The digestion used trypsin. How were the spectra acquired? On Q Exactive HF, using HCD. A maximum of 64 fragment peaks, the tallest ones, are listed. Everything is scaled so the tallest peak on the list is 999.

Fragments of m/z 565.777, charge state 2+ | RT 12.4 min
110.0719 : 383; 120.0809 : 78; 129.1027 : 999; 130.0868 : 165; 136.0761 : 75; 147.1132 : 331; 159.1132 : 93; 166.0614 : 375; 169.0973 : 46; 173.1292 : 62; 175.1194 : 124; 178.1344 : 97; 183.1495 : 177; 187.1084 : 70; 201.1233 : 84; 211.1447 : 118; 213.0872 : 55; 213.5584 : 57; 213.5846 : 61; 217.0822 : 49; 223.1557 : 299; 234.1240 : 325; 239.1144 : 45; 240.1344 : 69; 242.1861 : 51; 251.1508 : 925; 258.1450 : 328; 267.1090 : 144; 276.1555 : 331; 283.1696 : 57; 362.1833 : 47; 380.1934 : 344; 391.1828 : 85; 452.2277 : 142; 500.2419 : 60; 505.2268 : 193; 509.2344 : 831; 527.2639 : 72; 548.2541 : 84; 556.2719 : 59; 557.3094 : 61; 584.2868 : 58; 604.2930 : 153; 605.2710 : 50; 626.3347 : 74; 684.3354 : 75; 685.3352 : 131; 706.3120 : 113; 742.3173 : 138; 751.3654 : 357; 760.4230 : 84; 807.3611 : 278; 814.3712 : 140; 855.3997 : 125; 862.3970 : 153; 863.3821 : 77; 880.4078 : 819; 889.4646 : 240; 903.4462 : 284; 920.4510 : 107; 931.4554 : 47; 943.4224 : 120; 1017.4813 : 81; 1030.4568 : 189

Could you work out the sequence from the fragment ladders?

Precursor record: m/z 565.777 | charge 2+ | neutral mass 1129.539 Da.

y ladder, starting at 19.018 for water plus a proton, read from the C-terminus:
y1 147.1132: +128.0954 = K
y2 276.1555: +129.0423 = E
y3 391.1828: +115.0273 = D
y4 505.2268: +114.0440 = N
y5 604.2930: +99.0662 = V
y6 751.3654: +147.0724 = F
y7 880.4078: +129.0424 = E
Subtract the last y ion from the whole peptide (MH+): 250.14 = a gap (could be H + L/I, in either order)

Reading the b ions from the N-terminus, with a proton (1.007) as the start:
b2 251.1508: +250.1435 = a gap (could be H + L/I, in either order)
b3 380.1934: +129.0426 = E
b4 527.2639: +147.0705 = F
b5 626.3347: +99.0708 = V
b7 855.3997: +229.0650 = a gap (could be D + N, in either order)
Step from the final b ion to the whole peptide (MH+ - H2O): 257.14 = a gap (could be E + K, or R + T, in either order)

Sequence with mass gaps: <gap 250.1435>EFVNDEK.

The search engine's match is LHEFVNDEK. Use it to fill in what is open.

250.1435: LH, 250.143 by calculation
The peptide's calculated mass is 1129.540 Da.

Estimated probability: 0.99
Interpreted peaks:
- 110.0719: imm H
- 120.0809: imm F
- 129.1027: y1-H2O
- 130.0868: y1-NH3
- 147.1132: y1
- 223.1557: a2
- 239.1144: internal-HE-CO
- 251.1508: b2
- 258.1450: y2-H2O
- 267.1090: internal-HE
- 276.1555: y2
- 362.1833: b3-H2O
- 380.1934: b3
- 391.1828: y3
- 505.2268: y4
- 509.2344: y8^2
- 527.2639: b4
- 604.2930: y5
- 626.3347: b5
- 751.3654: y6
- 855.3997: b7
- 862.3970: y7-H2O
- 863.3821: y7-NH3
- 880.4078: y7